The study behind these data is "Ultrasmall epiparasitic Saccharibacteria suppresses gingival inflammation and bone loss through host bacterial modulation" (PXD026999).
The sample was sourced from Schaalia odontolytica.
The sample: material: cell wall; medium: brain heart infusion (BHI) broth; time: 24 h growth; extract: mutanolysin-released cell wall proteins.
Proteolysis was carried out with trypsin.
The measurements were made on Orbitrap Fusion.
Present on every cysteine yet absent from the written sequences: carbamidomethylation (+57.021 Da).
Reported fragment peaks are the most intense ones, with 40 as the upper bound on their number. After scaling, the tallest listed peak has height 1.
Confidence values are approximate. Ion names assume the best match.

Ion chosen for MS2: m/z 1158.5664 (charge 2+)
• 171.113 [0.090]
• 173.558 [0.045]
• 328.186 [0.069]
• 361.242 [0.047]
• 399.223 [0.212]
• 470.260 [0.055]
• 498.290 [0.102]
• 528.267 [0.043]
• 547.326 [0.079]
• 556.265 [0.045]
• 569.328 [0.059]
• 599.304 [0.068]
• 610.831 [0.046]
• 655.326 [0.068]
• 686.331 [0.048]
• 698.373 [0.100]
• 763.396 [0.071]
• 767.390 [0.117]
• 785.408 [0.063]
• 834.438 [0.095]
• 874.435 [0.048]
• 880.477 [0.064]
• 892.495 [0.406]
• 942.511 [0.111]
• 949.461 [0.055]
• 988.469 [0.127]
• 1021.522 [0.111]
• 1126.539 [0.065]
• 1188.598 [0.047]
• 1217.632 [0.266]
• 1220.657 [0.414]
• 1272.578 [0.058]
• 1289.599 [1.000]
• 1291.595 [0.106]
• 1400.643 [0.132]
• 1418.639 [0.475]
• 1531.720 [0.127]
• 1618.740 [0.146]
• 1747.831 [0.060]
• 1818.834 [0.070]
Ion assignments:
mz,ion
361.242,y3 +TIK
547.326,y4 +W
763.396,y6 +SE
834.438,y7 +A
949.461,y8 +D
1289.599,y11 +PNE
1418.639,y12 +E
1531.720,y13 +I
1618.740,y14 +S
1818.834,y16 +AE
171.113,b2 +AV
399.223,b4 +LD
498.290,b5 +V
569.328,b6 +A
698.373,b7 +E
785.408,b8 +S
1272.578,y11-NH3
1400.643,y12-H2O
767.390,b8-H2O
880.477,b9-H2O
328.186,int VLD
Shortlist:
#1 AVLDVAESIEPNEDASEWTIK: 99%
Formula: C101H158N24O38; Monoisotopic mass: 2315.1169 Da; Observed mass: 2315.118 Da